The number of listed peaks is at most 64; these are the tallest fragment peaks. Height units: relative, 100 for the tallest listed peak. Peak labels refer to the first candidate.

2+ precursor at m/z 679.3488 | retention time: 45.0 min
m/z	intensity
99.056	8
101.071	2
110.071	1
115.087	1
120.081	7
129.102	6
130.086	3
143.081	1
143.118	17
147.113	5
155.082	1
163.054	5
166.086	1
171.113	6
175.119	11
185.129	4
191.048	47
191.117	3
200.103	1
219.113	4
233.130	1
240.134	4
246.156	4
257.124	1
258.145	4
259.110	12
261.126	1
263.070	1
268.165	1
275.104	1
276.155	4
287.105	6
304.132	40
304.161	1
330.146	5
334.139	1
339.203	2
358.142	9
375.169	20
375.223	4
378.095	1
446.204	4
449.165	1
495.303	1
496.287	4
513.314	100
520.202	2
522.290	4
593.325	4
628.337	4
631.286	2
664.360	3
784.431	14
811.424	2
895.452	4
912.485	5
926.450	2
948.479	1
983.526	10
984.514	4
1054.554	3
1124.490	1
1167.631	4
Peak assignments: 175.119 (y1+ +R); 246.156 (y2+ +A); 513.314 (y5+ +PGL); 628.337 (y6+ +D); 784.431 (y8+ +GV); 912.485 (y9+ +Q); 983.526 (y10+ +A); 1054.554 (y11+ +A); 1167.631 (y12+ +L); 191.048 (b1+ +(+43.01)-M(+15.99)); 304.132 (b2+ +L); 375.169 (b3+ +A); 446.204 (b4+ +A); 631.286 (b6+ +QG); 496.287 (y5-NH3+); 895.452 (y9-NH3+); 240.134 (b2-CH4SO+); 163.054 (a1+); 115.087 (int(AA-CO)); 143.081 (int(AA)); 143.118 (int(GL-CO)); 155.082 (int(PG)); 171.113 (int(GL)); 185.129 (int(LA)); 200.103 (int(AQ)); 257.124 (int(AQG)); 268.165 (int(PGL)); 339.203 (int(PGLA)); 101.071 (immonium Q)
Likeliest peptide: (+43.01)-M(+15.99)LAAQGVDPGLAR
Conf.: 0.99
Lower-ranked matches: nothing close
Mods: carbamylation on the N-terminus and oxidation on M1 | Formula: C56H96N18O19S | Monoisotopic mass: 1356.6820 Da | Precursor mass error: +0.8 ppm | Bond coverage: 10 of 12 | Protein match: Thymidine phosphorylase (TYMP, P19971) | Residues: 346-358 | Species: Homo sapiens | Neutral mass: 1356.683 Da | Residues whose order the peaks leave open: P9-L11

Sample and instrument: Species sampled: Homo sapiens. Sample conditions: material: lung tissue; clinical group: lung squamous cell carcinoma tumor; method: label-free LC-MS/MS, Q Exactive, basic reversed-phase fractionation; fraction: bRPLC fraction 03. The protease here was trypsin. Fragment ions were generated by HCD.